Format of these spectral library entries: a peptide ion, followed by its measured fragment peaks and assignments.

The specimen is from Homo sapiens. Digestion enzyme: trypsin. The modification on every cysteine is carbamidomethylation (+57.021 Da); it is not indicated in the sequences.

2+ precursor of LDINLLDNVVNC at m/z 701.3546
269.125 18
276.064 18 y2-NH3
279.214 14
293.089 57 y2
309.112 16
312.109 18
325.193 17
329.159 14
340.094 14
341.216 29 INL internal
343.161 20 DIN internal
369.211 16
392.156 16 y3
393.165 14
399.250 14
408.197 14
409.281 22
424.255 20
425.260 43
428.213 24 DNVV internal
428.247 14 a4
439.233 21
440.253 24
441.238 14
455.089 16
456.244 32 b4
474.726 15
489.144 15
497.736 14
537.645 19
538.285 15
541.294 15
541.331 25 a5
565.298 15
569.330 100 b5
573.160 14
624.336 16
637.386 16
640.360 15
641.367 15
654.391 26
665.384 16 b6-NH3
680.321 17
682.403 24 b6
697.351 51
734.373 21
752.392 26
796.449 15
797.438 35 b7
894.470 15 b8-NH3
895.459 17
911.478 18 b8
976.502 18
980.504 17
993.531 17 b9-NH3
997.535 14
1010.557 26 b9
1011.555 35
1056.474 28
1074.576 19
1080.718 23
1091.828 16
1109.616 53 b10
1123.509 14
Estimated probability: 99%

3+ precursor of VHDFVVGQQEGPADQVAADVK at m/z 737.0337
243.146 19
258.108 24 QE internal
297.120 19
352.161 28 b3
361.205 46 y3
362.171 25 DFV internal
432.243 39 y4
434.205 18
441.725 25 b8++
467.737 22
505.249 19
507.262 51 y10++
525.256 18
535.780 20 y11++
536.998 18
553.278 25
557.003 18
570.306 32 a5
580.893 20
582.316 21
585.316 18 y6-NH3
598.297 68 b5
598.440 24
598.781 31 b11++
601.480 19
632.910 19
655.017 24
657.987 20
664.326 28 y13++
664.570 18
669.364 19
692.821 21
697.368 48 b6
698.367 51
698.389 25
702.683 19
703.351 22
703.688 100
728.067 18
731.314 19
731.822 24 b14-NH3++
754.376 25 b7
756.871 19 y15++
767.851 27
786.858 20
806.902 34
845.435 18 y8
846.436 26
854.914 18
871.402 19
882.446 27 b8
898.443 20
899.448 21 y9-NH3
920.944 40
920.960 18 y18-NH3++
926.013 27
958.442 20
1012.505 20
1013.539 82 y10
1070.555 83 y11
1141.562 19
1196.559 21 b11
1197.569 45
1199.592 20 y12
Estimated probability: 99%

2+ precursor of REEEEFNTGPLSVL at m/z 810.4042
262.116 31
280.166 17
301.169 18
304.149 16
306.144 25
326.164 19
345.154 21
361.205 23
380.237 17
383.193 18
396.258 16
448.751 19
483.252 17
489.218 23
504.257 21
528.335 34 y5
528.558 18
529.218 20
529.727 17
537.725 20 b9-H2O++
538.219 20 b9-NH3++
543.288 16
544.234 19 b4
553.275 22
554.267 18
586.755 20 b10-NH3++
588.300 19
595.260 22 b10++
621.769 18
629.304 18
638.798 21
651.799 17 b11++
673.275 27 b5
675.353 17
676.354 17
678.320 17
686.306 23 b12-H2O++
686.322 23
687.320 32
695.324 30 b12++
700.327 18
712.846 20
727.850 17
746.406 19
764.485 30
775.251 19
780.896 18
794.416 20
820.341 34 b6
880.801 23
892.802 25
935.376 21
995.965 22
1010.859 22
1035.440 32 b8
1036.445 33 b8 isotope
1074.443 30 b9-H2O
1092.459 100 b9
1093.449 19
1095.462 23
1117.058 20
1206.533 17
1302.589 19 b11
1389.636 20 b12
Estimated probability: 99%

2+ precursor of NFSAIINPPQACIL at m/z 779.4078
234.117 6
262.117 12 b2
323.171 11 PPQ internal
340.197 5
349.142 5
360.134 4 QAC internal
402.174 26 b4-H2O
403.155 6 b4-NH3
405.218 6 y3
411.232 4
419.230 6 FSAI internal
420.186 29 b4
434.225 3
463.226 15
488.249 10
505.276 11 a5
508.242 5
508.257 4
515.260 12 b5-H2O
516.239 8 b5-NH3
526.244 20
533.272 49 b5
554.239 19 PPQAC internal
576.311 6
577.266 4
585.301 4
601.333 7
604.305 6 y5
613.251 5
618.365 5
619.320 5
628.345 5 b6-H2O
629.326 13 b6-NH3
631.292 4
639.339 4
640.292 5
646.353 29 b6
647.316 7
667.319 5 PPQACI internal
669.286 5
690.352 5
701.365 18 y6
715.367 8
716.382 7
716.424 4
736.351 5
742.380 4 b7-H2O
753.380 4
760.401 23 b7
763.377 5
781.361 10
783.369 4
798.414 100 y7
798.453 4
800.404 4
894.442 5
894.471 4
912.456 6 y8
913.466 15
1153.588 3 b11
1170.637 5
1222.615 5
1313.633 6 b12
1314.637 9
Estimated probability: 99%